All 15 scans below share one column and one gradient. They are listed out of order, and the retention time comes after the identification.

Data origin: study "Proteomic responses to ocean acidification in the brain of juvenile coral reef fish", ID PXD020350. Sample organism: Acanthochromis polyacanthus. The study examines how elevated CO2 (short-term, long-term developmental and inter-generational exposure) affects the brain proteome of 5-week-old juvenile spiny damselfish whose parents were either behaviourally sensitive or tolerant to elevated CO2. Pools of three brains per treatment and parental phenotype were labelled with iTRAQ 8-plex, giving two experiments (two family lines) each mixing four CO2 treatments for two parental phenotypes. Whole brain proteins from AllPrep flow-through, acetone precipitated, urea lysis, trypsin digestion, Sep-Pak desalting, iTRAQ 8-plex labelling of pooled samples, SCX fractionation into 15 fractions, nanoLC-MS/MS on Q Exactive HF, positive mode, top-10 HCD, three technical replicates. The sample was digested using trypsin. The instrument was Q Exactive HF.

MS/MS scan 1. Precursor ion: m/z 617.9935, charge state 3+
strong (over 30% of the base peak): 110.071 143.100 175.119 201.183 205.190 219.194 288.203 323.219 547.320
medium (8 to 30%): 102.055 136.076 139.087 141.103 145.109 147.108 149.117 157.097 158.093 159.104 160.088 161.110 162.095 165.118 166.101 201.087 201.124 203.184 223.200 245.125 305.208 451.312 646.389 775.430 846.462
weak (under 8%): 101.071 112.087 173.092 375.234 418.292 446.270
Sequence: (+304.21)-SREEAEAEVTALSR, very high
Assignments: immonium E at 102.055, immonium R-NH3 at 112.087, y1-NH3 at 158.093, y1 at 175.119, y2-NH3 at 245.125, y3 at 375.234, y4 at 446.270, y5 at 547.320, y6 at 646.389, y7 at 775.430, y8 at 846.462
Elution time: 18.2 minutes

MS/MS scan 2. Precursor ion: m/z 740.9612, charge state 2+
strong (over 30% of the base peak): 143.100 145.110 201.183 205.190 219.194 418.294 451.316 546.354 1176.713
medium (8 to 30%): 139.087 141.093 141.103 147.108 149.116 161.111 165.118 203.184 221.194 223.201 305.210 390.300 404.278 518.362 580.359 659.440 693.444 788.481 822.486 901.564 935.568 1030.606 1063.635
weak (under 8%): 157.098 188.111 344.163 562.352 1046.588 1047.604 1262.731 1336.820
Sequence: (+304.21)-LQIEIEK(+304.21), very high
Assignments: whole tag at 305.210, a1 at 390.300, b1 at 418.294, y1 at 451.316, a2 at 518.362, b2 at 546.354, y2-H2O at 562.352, y2 at 580.359, b3 at 659.440, y3 at 693.444, b4 at 788.481, y4 at 822.486, b5 at 901.564, y5 at 935.568, b6 at 1030.606, y6 at 1063.635
Elution time: 24.9 minutes

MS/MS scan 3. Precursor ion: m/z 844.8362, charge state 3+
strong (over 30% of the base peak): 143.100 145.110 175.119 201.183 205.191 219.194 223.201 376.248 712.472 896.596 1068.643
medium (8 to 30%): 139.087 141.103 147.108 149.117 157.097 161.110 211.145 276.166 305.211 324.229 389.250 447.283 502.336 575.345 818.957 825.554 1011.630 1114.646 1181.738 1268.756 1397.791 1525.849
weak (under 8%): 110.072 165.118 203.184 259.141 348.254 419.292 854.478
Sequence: (+304.21)-AAQK(+304.21)QESLGDALPLIITR, very high
Assignments: y1 at 175.119, int LP at 211.145, y2-NH3 at 259.141, y2 at 276.166, whole tag at 305.211, int LPL at 324.229, a1 at 348.254, b1 at 376.248, y3 at 389.250, a2 at 419.292, b2 at 447.283, y4 at 502.336, b3 at 575.345, y6 at 712.472, b10++ at 818.957, y7 at 825.554, b11++ at 854.478, y8 at 896.596, y9 at 1011.630, y10 at 1068.643, y11 at 1181.738, y12 at 1268.756, y13 at 1397.791, y14 at 1525.849
Elution time: 29.8 minutes

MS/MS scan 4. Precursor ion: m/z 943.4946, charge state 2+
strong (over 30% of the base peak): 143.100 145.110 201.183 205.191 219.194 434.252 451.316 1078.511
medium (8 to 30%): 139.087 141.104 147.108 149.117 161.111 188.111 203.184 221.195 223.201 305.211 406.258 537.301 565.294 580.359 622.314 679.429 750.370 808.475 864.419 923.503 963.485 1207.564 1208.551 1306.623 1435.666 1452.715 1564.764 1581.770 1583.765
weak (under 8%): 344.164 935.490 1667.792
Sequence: (+304.21)-EMGQNVDEVEK(+304.21), very high
Assignments: whole tag at 305.211, a1 at 406.258, b1 at 434.252, y1 at 451.316, a2 at 537.301, b2 at 565.294, y2 at 580.359, b3 at 622.314, y3 at 679.429, b4 at 750.370, y4 at 808.475, b5 at 864.419, y5 at 923.503, a6 at 935.490, b6 at 963.485, b7 at 1078.511, b8 at 1207.564, b9 at 1306.623, b10 at 1435.666, y10 at 1452.715
Elution time: 17.4 minutes

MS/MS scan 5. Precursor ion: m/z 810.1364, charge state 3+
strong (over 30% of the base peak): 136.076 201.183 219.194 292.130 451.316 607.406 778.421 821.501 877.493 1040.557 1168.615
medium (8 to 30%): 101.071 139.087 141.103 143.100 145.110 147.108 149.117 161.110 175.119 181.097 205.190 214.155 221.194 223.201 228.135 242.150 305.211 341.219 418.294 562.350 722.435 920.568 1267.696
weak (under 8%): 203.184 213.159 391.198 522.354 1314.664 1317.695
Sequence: (+304.21)-LGSSEVYQVQLVVDGVK(+304.21), very high
Assignments: immonium Q at 101.071, immonium Y at 136.076, int LV at 213.159, int QL-CO at 214.155, int QV at 228.135, int QL at 242.150, int YQ at 292.130, whole tag at 305.211, int VQL at 341.219, int VYQ at 391.198, b1 at 418.294, y1 at 451.316, b3 at 562.350, y3 at 607.406, y4 at 722.435, b5 at 778.421, y5 at 821.501, b6 at 877.493, y6 at 920.568, b7 at 1040.557, b8 at 1168.615, b9 at 1267.696
Elution time: 35.0 minutes

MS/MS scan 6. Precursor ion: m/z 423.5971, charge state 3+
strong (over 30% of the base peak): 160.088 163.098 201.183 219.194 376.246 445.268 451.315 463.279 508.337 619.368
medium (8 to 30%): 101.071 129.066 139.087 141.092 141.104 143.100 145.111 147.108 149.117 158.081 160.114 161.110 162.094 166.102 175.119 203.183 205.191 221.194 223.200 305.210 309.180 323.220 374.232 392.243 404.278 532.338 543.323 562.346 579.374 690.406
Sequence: (+304.21)-ASVGAAGK(+304.21), very high
Assignments: whole tag at 305.210, b1 at 376.246, b2-H2O at 445.268, y1 at 451.315, b2 at 463.279, y2 at 508.337, b3 at 562.346, y3 at 579.374, b4 at 619.368, b5 at 690.406
Elution time: 10.6 minutes

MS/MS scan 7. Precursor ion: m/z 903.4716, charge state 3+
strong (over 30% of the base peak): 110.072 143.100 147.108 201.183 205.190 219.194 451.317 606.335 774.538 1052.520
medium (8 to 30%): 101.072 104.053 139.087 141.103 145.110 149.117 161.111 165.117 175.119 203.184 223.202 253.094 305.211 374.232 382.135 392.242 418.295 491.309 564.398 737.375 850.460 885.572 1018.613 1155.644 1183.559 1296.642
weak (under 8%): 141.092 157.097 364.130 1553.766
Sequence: (+304.21)-SVDMLSDMLQEHDEPILK(+304.21), very high
Assignments: immonium Q at 101.072, immonium M at 104.053, immonium H at 110.072, int HD at 253.094, whole tag at 305.211, int EHD at 382.135, b1 at 392.242, y1 at 451.317, b2 at 491.309, y2 at 564.398, b3 at 606.335, b4 at 737.375, y4 at 774.538, b5 at 850.460, y5-H2O at 885.572, y6 at 1018.613, b7 at 1052.520, b8 at 1183.559, b9 at 1296.642
Elution time: 35.2 minutes

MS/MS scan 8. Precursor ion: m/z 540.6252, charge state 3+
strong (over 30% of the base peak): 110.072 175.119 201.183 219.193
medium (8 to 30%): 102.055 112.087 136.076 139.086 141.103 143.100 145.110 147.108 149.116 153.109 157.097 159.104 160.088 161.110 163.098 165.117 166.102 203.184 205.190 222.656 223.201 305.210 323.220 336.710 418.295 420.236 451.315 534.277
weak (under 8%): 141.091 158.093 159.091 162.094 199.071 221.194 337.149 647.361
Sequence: (+304.21)-DNLADDIDRLR, very high
Assignments: immonium R-NH3 at 112.087, y1-NH3 at 158.093, y1 at 175.119, y3++ at 222.656, whole tag at 305.210, y5++ at 336.710, b1 at 420.236, b2 at 534.277, b3 at 647.361
Elution time: 23.2 minutes

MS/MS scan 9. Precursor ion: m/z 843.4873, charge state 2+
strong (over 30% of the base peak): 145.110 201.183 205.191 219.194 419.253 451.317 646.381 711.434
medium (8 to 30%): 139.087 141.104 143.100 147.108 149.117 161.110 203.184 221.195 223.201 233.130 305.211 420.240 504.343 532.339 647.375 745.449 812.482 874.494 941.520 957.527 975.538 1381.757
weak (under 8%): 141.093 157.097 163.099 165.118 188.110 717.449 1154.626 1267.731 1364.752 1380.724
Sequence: (+304.21)-NINVETPYK(+304.21), very high
Assignments: whole tag at 305.211, b1 at 419.253, y1 at 451.317, a2 at 504.343, b2 at 532.339, b3 at 646.381, y3 at 711.434, a4 at 717.449, b4 at 745.449, y4 at 812.482, b5 at 874.494, y5 at 941.520, b6-H2O at 957.527, b6 at 975.538, y7 at 1154.626, y8 at 1267.731
Elution time: 20.0 minutes

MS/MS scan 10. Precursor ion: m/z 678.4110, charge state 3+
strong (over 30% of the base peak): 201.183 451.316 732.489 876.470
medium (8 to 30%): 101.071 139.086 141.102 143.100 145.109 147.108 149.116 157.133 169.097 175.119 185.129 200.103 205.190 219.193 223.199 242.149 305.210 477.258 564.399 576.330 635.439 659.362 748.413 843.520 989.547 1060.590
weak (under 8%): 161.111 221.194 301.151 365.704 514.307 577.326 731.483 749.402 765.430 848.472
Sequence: (+304.21)-GDVTAQIALQPALK(+304.21), very high
Assignments: immonium Q at 101.071, int PA-CO at 141.102, int IA-CO at 157.133, int PA at 169.097, int IA at 185.129, int AQ at 200.103, int QI at 242.149, int TAQ at 301.151, whole tag at 305.210, y1 at 451.316, b2 at 477.258, y2 at 564.399, b3 at 576.330, y3 at 635.439, b4-H2O at 659.362, y4 at 732.489, b5 at 748.413, y5-NH3 at 843.520, a6 at 848.472, b6 at 876.470, b7 at 989.547, b8 at 1060.590
Elution time: 27.6 minutes

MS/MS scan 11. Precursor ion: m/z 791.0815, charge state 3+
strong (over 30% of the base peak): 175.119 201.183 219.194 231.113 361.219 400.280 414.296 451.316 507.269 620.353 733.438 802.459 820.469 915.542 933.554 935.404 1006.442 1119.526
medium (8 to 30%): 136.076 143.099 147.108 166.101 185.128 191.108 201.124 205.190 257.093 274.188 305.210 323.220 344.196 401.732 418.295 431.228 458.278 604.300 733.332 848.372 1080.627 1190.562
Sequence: (+304.21)-SDIISLFTALASDEQDSVR, very high
Assignments: y1 at 175.119, int AL at 185.128, int IS at 201.124, y2 at 274.188, whole tag at 305.210, y3-NH3 at 344.196, y3 at 361.219, b2 at 507.269, y5 at 604.300, b3 at 620.353, b4 at 733.438, b5-H2O at 802.459, b5 at 820.469, y7 at 848.372, b6-H2O at 915.542, b6 at 933.554, y8 at 935.404, y9 at 1006.442, b7 at 1080.627, y10 at 1119.526, y11 at 1190.562
Elution time: 45.6 minutes

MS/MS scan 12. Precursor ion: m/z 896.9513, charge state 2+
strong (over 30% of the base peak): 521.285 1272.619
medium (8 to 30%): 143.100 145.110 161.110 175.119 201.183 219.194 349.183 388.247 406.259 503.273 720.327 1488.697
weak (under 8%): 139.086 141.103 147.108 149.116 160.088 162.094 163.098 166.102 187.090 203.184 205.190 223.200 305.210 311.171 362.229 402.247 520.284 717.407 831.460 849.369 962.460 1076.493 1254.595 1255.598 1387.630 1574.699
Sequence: (+304.21)-TDPVNIEGNAESSR, very high
Assignments: y1 at 175.119, int PVN at 311.171, y3 at 349.183, b1 at 406.259, b2-H2O at 503.273, b2 at 521.285, b4 at 717.407, y7 at 720.327, b5 at 831.460, y8 at 849.369, y9 at 962.460, y10 at 1076.493, y12-H2O at 1254.595, y12-NH3 at 1255.598, y12 at 1272.619, y13 at 1387.630
Elution time: 17.4 minutes

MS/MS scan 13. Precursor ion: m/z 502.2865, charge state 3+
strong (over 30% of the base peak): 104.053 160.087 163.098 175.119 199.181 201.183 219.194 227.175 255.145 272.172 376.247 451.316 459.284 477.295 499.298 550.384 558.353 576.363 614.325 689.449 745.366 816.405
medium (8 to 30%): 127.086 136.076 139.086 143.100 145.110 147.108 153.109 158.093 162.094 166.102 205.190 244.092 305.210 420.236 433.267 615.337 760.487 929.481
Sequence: (+304.21)-ATVLAMDQVPR, very high
Assignments: immonium M at 104.053, y1-NH3 at 158.093, y1 at 175.119, int DQ at 244.092, y2-NH3 at 255.145, y2 at 272.172, whole tag at 305.210, b1 at 376.247, b2-H2O at 459.284, b2 at 477.295, y4 at 499.298, b3-H2O at 558.353, b3 at 576.363, y5 at 614.325, b4 at 689.449, y6 at 745.366, b5 at 760.487, y7 at 816.405, y8 at 929.481
Elution time: 25.2 minutes

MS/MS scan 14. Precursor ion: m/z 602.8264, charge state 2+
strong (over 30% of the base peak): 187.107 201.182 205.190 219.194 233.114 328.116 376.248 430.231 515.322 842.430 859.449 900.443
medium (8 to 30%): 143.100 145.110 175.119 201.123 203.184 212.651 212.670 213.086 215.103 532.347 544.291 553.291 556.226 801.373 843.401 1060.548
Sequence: (+304.21)-ARPDDLDV, very high
Assignments: y2-H2O at 215.103, y2 at 233.114, b1 at 376.248, b5++ at 430.231, b2-NH3 at 515.322, b2 at 532.347, b7++ at 544.291, int PDDLD at 556.226, b5-NH3 at 842.430, b5 at 859.449
Elution time: 17.2 minutes

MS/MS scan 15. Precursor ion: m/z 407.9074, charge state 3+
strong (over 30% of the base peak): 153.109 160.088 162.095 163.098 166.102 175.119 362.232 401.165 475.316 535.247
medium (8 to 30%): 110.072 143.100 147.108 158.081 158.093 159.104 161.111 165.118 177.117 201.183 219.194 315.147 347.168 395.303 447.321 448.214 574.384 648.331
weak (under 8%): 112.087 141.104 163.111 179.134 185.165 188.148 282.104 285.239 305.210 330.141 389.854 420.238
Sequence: (+304.21)-GIVISTGDR, very high
Assignments: immonium R-NH3 at 112.087, y1-NH3 at 158.093, y1 at 175.119, whole tag at 305.210, y3-NH3 at 330.141, y3 at 347.168, b1 at 362.232, a2 at 447.321, y4 at 448.214, b2 at 475.316, y5 at 535.247, b3 at 574.384, y6 at 648.331
Elution time: 17.5 minutes